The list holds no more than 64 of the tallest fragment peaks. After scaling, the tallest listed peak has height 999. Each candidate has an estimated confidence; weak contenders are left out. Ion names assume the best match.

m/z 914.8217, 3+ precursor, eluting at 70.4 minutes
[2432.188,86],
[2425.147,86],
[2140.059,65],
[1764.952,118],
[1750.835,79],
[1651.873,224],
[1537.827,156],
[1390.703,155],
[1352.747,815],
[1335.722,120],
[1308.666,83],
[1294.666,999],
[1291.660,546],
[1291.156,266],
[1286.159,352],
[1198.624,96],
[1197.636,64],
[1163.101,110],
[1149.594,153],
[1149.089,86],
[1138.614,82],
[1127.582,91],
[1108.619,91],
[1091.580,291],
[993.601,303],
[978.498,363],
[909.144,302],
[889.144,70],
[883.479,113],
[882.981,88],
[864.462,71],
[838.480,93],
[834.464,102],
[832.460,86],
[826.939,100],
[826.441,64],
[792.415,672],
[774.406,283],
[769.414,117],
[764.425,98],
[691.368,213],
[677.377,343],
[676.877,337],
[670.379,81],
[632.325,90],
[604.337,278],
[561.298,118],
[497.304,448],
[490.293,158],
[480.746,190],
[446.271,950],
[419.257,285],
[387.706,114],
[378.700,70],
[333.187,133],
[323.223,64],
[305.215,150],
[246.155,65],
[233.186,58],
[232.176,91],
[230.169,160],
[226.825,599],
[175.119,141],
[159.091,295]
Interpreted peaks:
175.12: y1
246.16: y2
333.19: y3
446.27: y4
561.30: y5
993.60: y6
497.30: y6^2
1108.62: y7
1352.75: y9
676.88: y9^2
1537.83: y11
769.41: y11^2
1651.87: y12
826.44: y12^2
1764.95: y13
882.98: y13^2
419.26: b1
490.29: b2
604.34: b3
691.37: b4
792.42: b5
978.50: b6
1091.58: b7
1390.70: b10
1149.09: b15^2
1335.72: y9-NH3
774.41: b5-H2O
764.43: a5
909.14: precursor-NH3^3
159.09: Imm-W
305.22: cleaved tag
677.38: y9^2 isotope
826.94: y12^2 isotope
883.48: y13^2 isotope
1149.59: b15^2 isotope
What it could be:
1. [TMTpro]-NANSTWLNGQPFDK[TMTpro]DLSAR - near certain, 99%
PTMs: a TMTpro tag on the N-terminus and a TMTpro tag on K14; Formula: C108[13C]14H190N30[15N]4O37; Monoisotopic mass: 2741.4382 Da; Share of listed intensity explained: 64%; Cleavages seen: 16 of 18; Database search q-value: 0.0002; Observed mass: 2741.443 Da

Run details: The peptides result from digestion with trypsin. Source instrument: Orbitrap Fusion Lumos.